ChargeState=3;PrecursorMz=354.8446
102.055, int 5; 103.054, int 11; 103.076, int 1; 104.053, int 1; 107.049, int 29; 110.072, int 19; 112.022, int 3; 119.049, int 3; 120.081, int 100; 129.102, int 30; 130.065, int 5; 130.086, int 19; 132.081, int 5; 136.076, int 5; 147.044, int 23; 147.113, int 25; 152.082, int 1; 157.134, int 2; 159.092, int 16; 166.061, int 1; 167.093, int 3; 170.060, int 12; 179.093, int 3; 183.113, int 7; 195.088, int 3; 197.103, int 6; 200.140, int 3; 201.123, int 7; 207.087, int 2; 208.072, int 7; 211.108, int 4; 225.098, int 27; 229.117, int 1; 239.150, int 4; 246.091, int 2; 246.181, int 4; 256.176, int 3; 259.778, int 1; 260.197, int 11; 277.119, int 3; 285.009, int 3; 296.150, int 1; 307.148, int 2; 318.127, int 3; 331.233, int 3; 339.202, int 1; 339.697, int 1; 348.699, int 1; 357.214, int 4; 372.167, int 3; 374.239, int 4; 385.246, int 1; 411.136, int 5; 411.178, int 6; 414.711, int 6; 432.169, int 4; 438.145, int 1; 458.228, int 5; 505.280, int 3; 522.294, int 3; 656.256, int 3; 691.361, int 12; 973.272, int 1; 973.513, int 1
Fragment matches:
104.053 immonium M
110.072 immonium H
120.081 immonium F
129.102 y1-H2O
130.086 y1-NH3
147.113 y1
159.092 immonium W
197.103 int SH-CO
207.087 int SH-H2O
225.098 int SH
246.091 int MN
260.197 y2
318.127 int WM
357.214 y3-NH3
372.167 b3
374.239 y3
411.178 int SHW
414.711 y6 2+
432.169 int WMN
458.228 y7 2+
505.280 y4
691.361 y5
Candidate: FSHWMNIK, 99%
Molecular formula: C50H71N13O11S | Calculated monoisotopic mass: 1061.5117 Da | Intensity explained: 62% | Bonds covered: 7 of 7 | Organism: Homo sapiens | Precursor neutral mass: 1061.512 Da | Residues whose order the peaks leave open: none

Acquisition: The analysed material came from Homo sapiens. Recorded for this sample: method: Q Exactive, LC-MS/MS. Fragmentation | HCD.